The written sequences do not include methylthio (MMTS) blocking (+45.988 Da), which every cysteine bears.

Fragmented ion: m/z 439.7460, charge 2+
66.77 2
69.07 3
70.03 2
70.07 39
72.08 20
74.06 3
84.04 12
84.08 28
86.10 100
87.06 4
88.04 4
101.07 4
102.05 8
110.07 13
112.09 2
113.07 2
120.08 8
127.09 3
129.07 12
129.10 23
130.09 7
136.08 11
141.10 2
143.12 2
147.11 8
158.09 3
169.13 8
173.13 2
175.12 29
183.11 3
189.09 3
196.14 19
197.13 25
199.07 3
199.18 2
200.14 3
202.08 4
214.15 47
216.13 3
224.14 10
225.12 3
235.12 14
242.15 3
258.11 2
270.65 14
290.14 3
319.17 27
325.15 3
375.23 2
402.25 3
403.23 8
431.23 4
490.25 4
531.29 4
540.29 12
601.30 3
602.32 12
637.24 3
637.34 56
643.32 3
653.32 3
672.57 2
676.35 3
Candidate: QIPHIDR
ID confidence: 99%
PTMs: none | Formula: C38H63N13O11 | Theoretical neutral mass: 877.4770 Da | Precursor error: +0.5 ppm | From protein: DNA-directed RNA polymerase I subunit RPA190 (RPA190, P10964) | Position in protein: 1500-1506 | Species: Saccharomyces cerevisiae | Measured neutral mass: 877.477 Da | Order not shown by the fragments: Q1-I2
Peak identities:
66.77 2 none
69.07 3 none
70.03 2 none
70.07 39 immonium P
72.08 20 none
74.06 3 none
84.04 12 immonium Q-NH3
84.08 28 none
86.10 100 immonium L/I
87.06 4 none
88.04 4 immonium D
101.07 4 a1
102.05 8 none
110.07 13 immonium H
112.09 2 immonium R-NH3
113.07 2 none
120.08 8 none
127.09 3 none
129.07 12 none
129.10 23 none
130.09 7 none
136.08 11 none
141.10 2 none
143.12 2 none
147.11 8 none
158.09 3 y1-NH3
169.13 8 none
173.13 2 none
175.12 29 y1
183.11 3 none
189.09 3 none
196.14 19 none
197.13 25 none
199.07 3 none
199.18 2 none
200.14 3 none
202.08 4 none
214.15 47 a2
216.13 3 none
224.14 10 b2-H2O
225.12 3 b2-NH3
235.12 14 int PH
242.15 3 b2
258.11 2 none
270.65 14 y4++
290.14 3 y2
319.17 27 y5++
325.15 3 none
375.23 2 none
402.25 3 none
403.23 8 y3
431.23 4 precursor-NH3++
490.25 4 none
531.29 4 none
540.29 12 y4
601.30 3 none
602.32 12 none
637.24 3 none
637.34 56 y5
643.32 3 none
653.32 3 none
672.57 2 none
676.35 3 none

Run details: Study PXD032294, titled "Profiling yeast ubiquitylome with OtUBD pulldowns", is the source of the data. The sample analysed here came from Saccharomyces cerevisiae. Experimental condition: material: whole cell lysate, affinity pulldown eluate; medium: YPD; time: mid-exponential phase. The proteins underwent trypsin digestion. The measurements were made on Q Exactive.